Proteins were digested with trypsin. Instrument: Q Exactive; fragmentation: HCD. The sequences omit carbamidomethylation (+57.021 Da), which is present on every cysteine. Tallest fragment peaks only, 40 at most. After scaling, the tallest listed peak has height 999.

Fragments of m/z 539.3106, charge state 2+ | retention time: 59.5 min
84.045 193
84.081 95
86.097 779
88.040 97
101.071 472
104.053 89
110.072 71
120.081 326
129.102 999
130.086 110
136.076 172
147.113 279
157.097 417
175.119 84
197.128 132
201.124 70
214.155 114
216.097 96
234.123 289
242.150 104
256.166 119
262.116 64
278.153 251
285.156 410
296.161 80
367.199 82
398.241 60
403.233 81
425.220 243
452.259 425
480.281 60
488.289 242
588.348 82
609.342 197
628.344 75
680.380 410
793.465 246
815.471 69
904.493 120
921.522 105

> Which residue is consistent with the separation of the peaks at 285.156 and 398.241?
The step is 113.085; leucine or isoleucine (L/I) has residue mass 113.084 and matches it.

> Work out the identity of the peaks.
147.113: y1 +K
278.153: y2 +M
425.220: y3 +F
609.342: y5 +AL
680.380: y6 +A
793.465: y7 +L
921.522: y8 +Q
157.097: b2 +GV
285.156: b3 +Q
398.241: b4 +L
130.086: y1-NH3
904.493: y8-NH3
129.102: a2
214.155: int QL-CO
242.150: int QL
256.166: int LAA
403.233: int AALF
84.045: Imm-Q-NH3
84.081: Imm-K-NH3
86.097: Imm-L/I
101.071: Imm-Q
104.053: Imm-M
120.081: Imm-F

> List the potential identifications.
GVQLAALFMK (0.99)